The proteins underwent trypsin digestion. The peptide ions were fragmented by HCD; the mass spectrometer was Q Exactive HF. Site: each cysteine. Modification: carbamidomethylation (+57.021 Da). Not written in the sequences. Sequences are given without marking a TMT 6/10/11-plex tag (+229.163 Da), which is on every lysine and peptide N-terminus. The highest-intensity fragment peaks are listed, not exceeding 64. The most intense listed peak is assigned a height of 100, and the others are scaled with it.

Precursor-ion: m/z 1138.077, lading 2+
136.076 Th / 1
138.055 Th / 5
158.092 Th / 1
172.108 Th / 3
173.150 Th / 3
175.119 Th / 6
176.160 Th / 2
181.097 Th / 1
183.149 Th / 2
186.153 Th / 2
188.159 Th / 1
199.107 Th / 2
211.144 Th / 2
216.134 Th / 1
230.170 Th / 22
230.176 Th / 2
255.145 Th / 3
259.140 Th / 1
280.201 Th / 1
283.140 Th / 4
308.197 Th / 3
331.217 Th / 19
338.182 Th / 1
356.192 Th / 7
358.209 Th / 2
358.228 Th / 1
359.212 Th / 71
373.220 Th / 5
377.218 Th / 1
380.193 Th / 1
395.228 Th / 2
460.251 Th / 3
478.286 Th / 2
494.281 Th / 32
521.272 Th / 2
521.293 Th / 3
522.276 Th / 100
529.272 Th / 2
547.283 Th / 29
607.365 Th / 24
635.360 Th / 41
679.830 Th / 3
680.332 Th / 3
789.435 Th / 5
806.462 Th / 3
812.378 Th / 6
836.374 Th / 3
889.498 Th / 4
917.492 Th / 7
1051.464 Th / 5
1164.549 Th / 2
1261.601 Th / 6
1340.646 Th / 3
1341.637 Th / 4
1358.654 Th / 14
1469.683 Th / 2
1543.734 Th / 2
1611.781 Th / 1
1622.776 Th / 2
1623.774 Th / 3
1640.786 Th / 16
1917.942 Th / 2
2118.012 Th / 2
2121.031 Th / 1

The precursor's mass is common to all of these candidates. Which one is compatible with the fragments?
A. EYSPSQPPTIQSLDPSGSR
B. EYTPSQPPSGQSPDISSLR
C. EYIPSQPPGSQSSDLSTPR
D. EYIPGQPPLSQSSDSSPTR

D - EYIPGQPPLSQSSDSSPTR.

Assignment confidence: 0.99
Labelled peaks: 522.276 = b2; 359.212 = b1; 635.360 = b3; 494.281 = a2; 547.283 = y5; 607.365 = a3; 230.170 = whole tag; 331.217 = a1; 1640.786 = y16; 1358.654 = y13; 356.192 = y3-NH3; 917.492 = b6; 1261.601 = y12; 175.119 = y1; 812.378 = y16-NH3(2+); 373.220 = y3; 1051.464 = y10; 789.435 = b5; 283.140 = int. PGQ; 889.498 = a6; 1341.637 = y13-NH3; 460.251 = y4; 1623.774 = y16-NH3; 680.332 = y13(2+) 13C; 679.830 = y13(2+); 836.374 = y8; 308.197 = int. PPL; 1340.646 = y13-H2O; 395.228 = int. PPLS; 1622.776 = y16-H2O; 183.149 = int. IP-CO; 1164.549 = y11; 529.272 = y5-H2O; 1469.683 = y14-NH3; 211.144 = int. IP; 1543.734 = y15; 199.107 = int. PT; 181.097 = int. PT-H2O; 380.193 = int. PGQP; 259.140 = y2-NH3; 158.092 = y1-NH3; 136.076 = imm Y